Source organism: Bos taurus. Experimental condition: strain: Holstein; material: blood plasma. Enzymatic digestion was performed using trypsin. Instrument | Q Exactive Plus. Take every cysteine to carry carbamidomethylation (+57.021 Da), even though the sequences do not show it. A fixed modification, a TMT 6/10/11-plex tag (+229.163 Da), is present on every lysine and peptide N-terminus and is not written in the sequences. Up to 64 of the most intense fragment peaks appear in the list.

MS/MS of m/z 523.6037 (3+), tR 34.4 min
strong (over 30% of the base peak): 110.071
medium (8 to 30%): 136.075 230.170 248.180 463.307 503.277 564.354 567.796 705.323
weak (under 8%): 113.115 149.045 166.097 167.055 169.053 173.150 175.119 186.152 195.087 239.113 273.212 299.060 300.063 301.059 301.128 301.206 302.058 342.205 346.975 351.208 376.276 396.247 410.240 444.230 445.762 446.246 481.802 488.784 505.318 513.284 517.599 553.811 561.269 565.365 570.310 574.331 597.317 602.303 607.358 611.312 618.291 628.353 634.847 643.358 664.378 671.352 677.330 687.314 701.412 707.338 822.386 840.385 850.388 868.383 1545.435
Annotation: 376.28 (y1 +K), 463.31 (y2 +S), 564.35 (y3 +T), 701.41 (y4 +H), 351.21 (y4(2+)), 446.25 (b2 +SE), 561.27 (b3 +D), 618.29 (b4 +G), 705.32 (b5 +S), 868.38 (b6 +Y), 342.21 (y4-H2O(2+)), 687.31 (b5-H2O), 677.33 (a5), 517.60 (precursor-H2O(3+)), 239.11 (internal HT), 301.13 (internal YH), 110.07 (immonium H), 136.08 (immonium Y), 230.17 (intact tag)
Proposed peptide: SEDGSYHTSK [99%]
Formula: C61[13C]8H107N15[15N]2O24
Error: +0.6 ppm
Matched intensity: 63%
Cleavages seen: 8 of 9
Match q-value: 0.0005
Taxon: Bos taurus
Neutral mass: 1567.789 Da